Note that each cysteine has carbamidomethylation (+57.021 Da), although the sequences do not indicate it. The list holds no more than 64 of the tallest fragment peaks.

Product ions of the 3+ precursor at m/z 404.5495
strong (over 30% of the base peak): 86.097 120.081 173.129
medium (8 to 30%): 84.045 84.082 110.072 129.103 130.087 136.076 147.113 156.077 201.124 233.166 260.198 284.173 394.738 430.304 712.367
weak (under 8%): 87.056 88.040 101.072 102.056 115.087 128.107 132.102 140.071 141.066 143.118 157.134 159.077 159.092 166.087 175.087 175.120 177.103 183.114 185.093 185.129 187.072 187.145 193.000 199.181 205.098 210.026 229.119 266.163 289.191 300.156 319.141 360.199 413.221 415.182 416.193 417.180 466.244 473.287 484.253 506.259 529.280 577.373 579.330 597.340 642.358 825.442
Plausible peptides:
1. SLADLDLAEHK (confidence 99%)
Mods: none; Calculated mass: 1210.6194 Da; Precursor error: +6.0 ppm; Cleavages seen: 8 of 10; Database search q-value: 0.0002; Measured neutral mass: 1210.627 Da
Ions assigned: 84.045 = immonium E-H2O, 84.082 = immonium K-NH3, 86.097 = immonium L/I, 88.040 = immonium D, 102.056 = immonium E, 110.072 = immonium H, 129.103 = y1-H2O, 130.087 = y1-NH3, 147.113 = y1, 157.134 = internal-LA-CO, 159.077 = internal-AD-CO, 173.129 = a2, 183.114 = b2-H2O, 185.129 = internal-LA, 187.072 = internal-AD, 201.124 = b2, 229.119 = internal-DL, 266.163 = y2-H2O, 284.173 = y2, 300.156 = internal-LAD, 413.221 = y3, 415.182 = internal-ADLD, 466.244 = y4-H2O, 484.253 = y4, 506.259 = y9^2, 579.330 = y5-H2O, 597.340 = y5, 712.367 = y6, 825.442 = y7

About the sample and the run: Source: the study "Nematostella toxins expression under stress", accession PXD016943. Sampled organism(s): Nematostella vectensis. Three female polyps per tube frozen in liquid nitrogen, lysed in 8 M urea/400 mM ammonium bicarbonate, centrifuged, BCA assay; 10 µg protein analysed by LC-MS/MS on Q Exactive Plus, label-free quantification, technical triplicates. Recorded for this sample: material: whole polyps (3 females pooled); strain: North Carolina population; treatment: control (20 °C, normal conditions). Protein cleavage by trypsin. Fragmentation mode: HCD.